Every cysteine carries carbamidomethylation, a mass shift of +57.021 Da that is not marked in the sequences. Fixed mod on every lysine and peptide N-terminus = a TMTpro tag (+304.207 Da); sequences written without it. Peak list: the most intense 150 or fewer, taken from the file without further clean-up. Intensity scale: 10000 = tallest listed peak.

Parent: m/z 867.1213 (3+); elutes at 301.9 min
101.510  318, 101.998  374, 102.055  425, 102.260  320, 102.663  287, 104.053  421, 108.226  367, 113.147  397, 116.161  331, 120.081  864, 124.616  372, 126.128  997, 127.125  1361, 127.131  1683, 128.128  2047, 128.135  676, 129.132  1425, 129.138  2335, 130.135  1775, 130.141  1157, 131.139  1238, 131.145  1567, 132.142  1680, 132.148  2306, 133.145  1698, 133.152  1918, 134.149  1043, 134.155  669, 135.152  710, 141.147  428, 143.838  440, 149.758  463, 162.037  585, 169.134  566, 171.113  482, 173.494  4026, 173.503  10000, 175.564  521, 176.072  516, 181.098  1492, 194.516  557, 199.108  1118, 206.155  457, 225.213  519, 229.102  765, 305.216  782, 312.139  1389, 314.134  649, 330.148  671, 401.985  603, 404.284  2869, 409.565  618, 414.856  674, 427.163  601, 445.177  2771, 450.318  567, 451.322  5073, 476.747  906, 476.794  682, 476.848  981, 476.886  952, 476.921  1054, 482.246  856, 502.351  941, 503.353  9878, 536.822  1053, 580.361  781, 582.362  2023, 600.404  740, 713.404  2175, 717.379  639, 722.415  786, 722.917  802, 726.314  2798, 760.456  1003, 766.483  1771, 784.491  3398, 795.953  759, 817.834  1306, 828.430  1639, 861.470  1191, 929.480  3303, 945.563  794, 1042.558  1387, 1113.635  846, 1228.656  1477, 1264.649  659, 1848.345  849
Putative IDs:
1. VVPPSPMTDPTMLTDMMK - 99%
PTMs: only the fixed ones
Elemental formula: C101[13C]14H193N21[15N]4O33S4
Calculated mass: 2598.3427 Da
Error: -0.2 ppm
Source protein: ER membrane protein complex subunit 3 (Emc3, Q99KI3)
Protein positions: 95-112
Neutral mass: 2598.342 Da
Fragment annotation:
mz,ion
451.32,y1
582.36,y2
713.40,y3
828.43,y4
929.48,y5
1042.56,y6
404.28,b1
503.35,b2
600.40,b3
784.49,b5
1113.64,b8
1228.66,b9
766.48,b5-H2O
312.14,int. PMT-H2O
314.13,int. TDP
330.15,int. PMT
445.18,int. PMTD
104.05,M immonium
305.22,tag ion
126.13,reporter ion
127.13,reporter ion
127.13,reporter ion
128.13,reporter ion
128.14,reporter ion
129.13,reporter ion
129.14,reporter ion
130.14,reporter ion
130.14,reporter ion
131.14,reporter ion
131.15,reporter ion
132.14,reporter ion
132.15,reporter ion
133.15,reporter ion
133.15,reporter ion
134.15,reporter ion
134.16,reporter ion
135.15,reporter ion

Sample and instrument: The biological source of the sample is Mus musculus. The proteins were cleaved with trypsin. The measurements used Orbitrap Fusion as the mass spectrometer and HCD for fragmentation.